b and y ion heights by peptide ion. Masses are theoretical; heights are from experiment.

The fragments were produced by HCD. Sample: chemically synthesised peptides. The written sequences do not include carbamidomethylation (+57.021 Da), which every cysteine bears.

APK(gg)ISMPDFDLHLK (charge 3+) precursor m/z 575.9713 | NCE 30
147.11: 0.08 [y1+]
169.10: 0.05 [b2+]
255.67: 0.02 [y4++]
260.20: 0.09 [y2+]
306.18: 0.03 [b5++]
313.19: 0.02 [y5++]
386.72: 0.12 [y6++]
397.26: 0.16 [y3+]
411.24: 0.16 [b3+]
492.76: 1.00 [y8++]
510.34: 0.22 [y4+]
524.32: 0.11 [b4+]
558.28: 0.06 [y9++]
611.35: 0.41 [b5+]
625.37: 0.27 [y5+]
733.86: 0.01 [b12++]
742.39: 0.56 [b6+]
772.44: 0.41 [y6+]
779.41: 0.03 [y12++]
827.93: 0.06 [y13++]
887.46: 0.44 [y7+]
954.47: 0.08 [b8+]
984.51: 0.74 [y8+]
1115.56: 0.01 [y9+]
1202.59: 0.04 [y10+]

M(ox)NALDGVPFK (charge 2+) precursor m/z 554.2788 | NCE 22
147.11: 0.07 [y1+]
262.09: 0.45 [b2+]
294.18: 0.04 [y2+]
333.12: 0.46 [b3+]
391.23: 1.00 [y3+]
446.21: 0.13 [b4+]
490.30: 0.03 [y4+]
547.32: 0.27 [y5+]
561.23: 0.11 [b5+]
618.26: 0.02 [b6+]
662.35: 0.41 [y6+]
717.32: 0.24 [b7+]
775.43: 0.54 [y7+]
846.47: 0.32 [y8+]
960.51: 0.07 [y9+]

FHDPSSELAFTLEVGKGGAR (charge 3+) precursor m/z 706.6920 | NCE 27
175.12: 0.09 [y1+]
285.13: 0.68 [b2+]
322.70: 0.05 [y7++]
360.20: 0.07 [y4+]
400.16: 0.52 [b3+]
494.28: 0.07 [y10++]
545.32: 0.25 [y6+]
603.34: 0.04 [y12++]
644.38: 0.14 [y7+]
659.88: 0.05 [y13++]
673.32: 0.05 [b12++]
773.43: 0.24 [y8+]
800.32: 0.05 [b7+]
811.43: 0.08 [y16++]
859.96: 1.00 [y17++]
886.51: 0.16 [y9+]
908.45: 0.11 [b17++]
913.41: 0.08 [b8+]
917.47: 0.79 [y18++]
984.44: 0.19 [b9+]
987.56: 0.21 [y10+]
1131.51: 0.05 [b10+]
1134.63: 0.15 [y11+]
1205.66: 0.12 [y12+]
1232.56: 0.05 [b11+]
1474.68: 0.06 [b13+]

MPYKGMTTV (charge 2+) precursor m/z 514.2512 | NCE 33
118.09: 0.44 [y1+]
219.13: 0.56 [y2+]
229.10: 0.09 [b2+]
320.18: 0.04 [y3+]
392.16: 0.15 [b3+]
400.20: 0.08 [y7++]
448.73: 0.64 [y8++]
520.26: 0.10 [b4+]
577.28: 0.29 [b5+]
636.34: 0.39 [y6+]
708.32: 0.09 [b6+]
799.40: 0.52 [y7+]
809.37: 0.22 [b7+]
896.45: 1.00 [y8+]
910.42: 0.12 [b8+]

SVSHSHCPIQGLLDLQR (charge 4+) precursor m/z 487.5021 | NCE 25
175.12: 0.02 [y1+]
208.63: 0.02 [y3++]
266.15: 0.02 [y4++]
303.18: 0.09 [y2+]
322.69: 0.05 [y5++]
378.51: 0.04 [b10+++]
397.52: 0.03 [b11+++]
398.16: 0.03 [b7++]
416.26: 0.17 [y3+]
446.69: 0.02 [b8++]
503.23: 0.07 [b9++]
531.29: 0.57 [y4+]
567.26: 0.11 [b10++]
595.77: 1.00 [b11++]
644.37: 0.34 [y5+]
652.31: 0.30 [b12++]
708.86: 0.02 [b13++]
766.37: 0.05 [b14++]
795.32: 0.03 [b7+]
814.48: 0.03 [y7+]
1005.46: 0.03 [b9+]

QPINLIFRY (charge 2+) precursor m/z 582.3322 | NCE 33
182.08: 0.09 [y1+]
226.12: 0.01 [b2+]
338.18: 0.23 [y2+]
485.25: 0.87 [y3+]
491.80: 0.87 [b8++]
518.30: 0.04 [y8++]
566.33: 0.01 [b5+]
598.33: 1.00 [y4+]
711.42: 0.46 [y5+]
825.46: 0.69 [y6+]
938.55: 0.54 [y7+]
1035.60: 0.05 [y8+]

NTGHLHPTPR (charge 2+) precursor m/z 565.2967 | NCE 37
175.12: 0.25 [y1+]
216.10: 0.11 [b2+]
272.17: 0.14 [y2+]
373.22: 0.03 [y3+]
410.18: 0.33 [b4+]
429.24: 0.07 [y7++]
457.75: 0.08 [y8++]
470.27: 1.00 [y4+]
508.28: 0.04 [y9++]
523.26: 0.20 [b5+]
607.33: 0.71 [y5+]
660.32: 0.11 [b6+]
720.42: 0.39 [y6+]
857.47: 0.11 [y7+]
914.50: 0.19 [y8+]

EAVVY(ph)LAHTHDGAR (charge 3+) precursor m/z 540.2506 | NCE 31
175.12: 0.07 [y1+]
201.09: 0.19 [b2+]
300.16: 0.06 [b3+]
303.18: 0.21 [y3+]
328.66: 0.04 [y6++]
397.19: 0.15 [y7++]
418.20: 0.08 [y4+]
432.71: 0.15 [y8++]
489.25: 0.24 [y9++]
555.26: 0.12 [y5+]
610.76: 1.00 [y10++]
656.31: 0.20 [y6+]
660.30: 0.80 [y11++]
709.83: 0.18 [y12++]
745.35: 0.04 [y13++]
793.37: 0.15 [y7+]
864.41: 0.09 [y8+]
977.49: 0.04 [y9+]

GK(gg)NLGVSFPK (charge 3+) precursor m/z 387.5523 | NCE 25
147.11: 0.04 [y1+]
239.64: 0.03 [y4++]
244.17: 0.72 [y2+]
264.15: 0.02 [b4++]
289.17: 0.02 [y5++]
292.66: 0.03 [b5++]
300.17: 0.14 [b2+]
374.22: 0.02 [y7++]
391.23: 0.12 [y3+]
414.21: 0.59 [b3+]
478.27: 0.62 [y4+]
527.29: 0.05 [b4+]
577.33: 0.24 [y5+]
584.32: 0.18 [b5+]
634.36: 1.00 [y6+]
683.38: 0.01 [b6+]
747.44: 0.03 [y7+]
861.48: 0.02 [y8+]

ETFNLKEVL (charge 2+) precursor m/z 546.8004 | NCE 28
132.10: 1.00 [y1+]
231.10: 0.15 [b2+]
231.17: 0.23 [y2+]
488.31: 0.31 [y4+]
492.21: 0.06 [b4+]
601.39: 0.23 [y5+]
605.29: 0.07 [b5+]
715.43: 0.24 [y6+]
733.39: 0.09 [b6+]
961.50: 0.38 [b8+]
963.55: 0.05 [y8+]

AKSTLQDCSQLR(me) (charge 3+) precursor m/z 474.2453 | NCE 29
189.13: 0.24 [y1+]
200.14: 0.19 [b2+]
251.16: 0.02 [b5++]
259.16: 0.01 [y4++]
287.17: 0.04 [b3+]
302.22: 0.34 [y2+]
315.18: 0.05 [b6++]
339.17: 0.09 [y5++]
372.70: 0.07 [b7++]
388.22: 0.15 [b4+]
396.69: 0.02 [y6++]
430.28: 0.43 [y3+]
460.72: 0.04 [y7++]
501.30: 0.28 [b5+]
517.31: 1.00 [y4+]
560.26: 0.04 [b10++]
629.36: 0.12 [b6+]
675.35: 0.05 [y11++]
677.34: 0.47 [y5+]
744.39: 0.20 [b7+]
792.37: 0.77 [y6+]
904.42: 0.04 [b8+]
920.43: 0.08 [y7+]

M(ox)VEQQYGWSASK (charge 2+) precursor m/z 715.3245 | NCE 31
147.11: 0.13 [y1+]
234.14: 0.34 [y2+]
247.11: 0.74 [b2+]
305.18: 0.25 [y3+]
376.15: 0.59 [b3+]
392.21: 0.63 [y4+]
504.21: 0.11 [b4+]
578.29: 0.23 [y5+]
632.27: 0.09 [b5+]
635.31: 0.78 [y6+]
795.33: 0.07 [b6+]
798.38: 0.84 [y7+]
926.44: 0.38 [y8+]
1054.50: 0.50 [y9+]
1183.54: 1.00 [y10+]
1282.61: 0.09 [y11+]